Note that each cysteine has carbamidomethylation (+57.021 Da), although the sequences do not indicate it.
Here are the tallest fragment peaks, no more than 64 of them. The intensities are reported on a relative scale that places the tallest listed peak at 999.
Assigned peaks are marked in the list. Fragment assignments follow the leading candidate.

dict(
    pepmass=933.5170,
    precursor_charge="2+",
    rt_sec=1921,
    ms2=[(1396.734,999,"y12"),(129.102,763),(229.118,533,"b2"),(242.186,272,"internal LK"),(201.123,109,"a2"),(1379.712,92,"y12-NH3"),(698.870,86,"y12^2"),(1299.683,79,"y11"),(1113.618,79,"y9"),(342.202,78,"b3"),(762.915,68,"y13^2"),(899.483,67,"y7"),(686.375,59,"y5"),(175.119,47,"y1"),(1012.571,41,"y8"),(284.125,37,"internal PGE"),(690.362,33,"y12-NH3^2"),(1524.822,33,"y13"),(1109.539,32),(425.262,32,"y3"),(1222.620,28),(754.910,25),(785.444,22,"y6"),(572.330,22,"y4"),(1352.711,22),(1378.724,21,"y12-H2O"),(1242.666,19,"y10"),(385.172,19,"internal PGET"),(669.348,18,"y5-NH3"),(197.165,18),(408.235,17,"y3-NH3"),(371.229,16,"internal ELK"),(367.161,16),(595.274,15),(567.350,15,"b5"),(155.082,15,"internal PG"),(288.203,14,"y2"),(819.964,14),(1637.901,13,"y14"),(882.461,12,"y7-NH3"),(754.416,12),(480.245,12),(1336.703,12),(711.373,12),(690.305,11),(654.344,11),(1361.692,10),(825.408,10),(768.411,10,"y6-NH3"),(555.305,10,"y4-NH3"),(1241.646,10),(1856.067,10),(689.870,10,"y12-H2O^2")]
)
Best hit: VELKPGETLNVNFHLR
Confidence: 99%
Molecular formula: C84H136N24O24
Precursor mass error: +1.9 ppm
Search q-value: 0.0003
Organism: Bos taurus
Order not fixed by the main ion series: V1-E2

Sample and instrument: Enzymatic digestion was performed using trypsin. The peptides were measured on Q Exactive.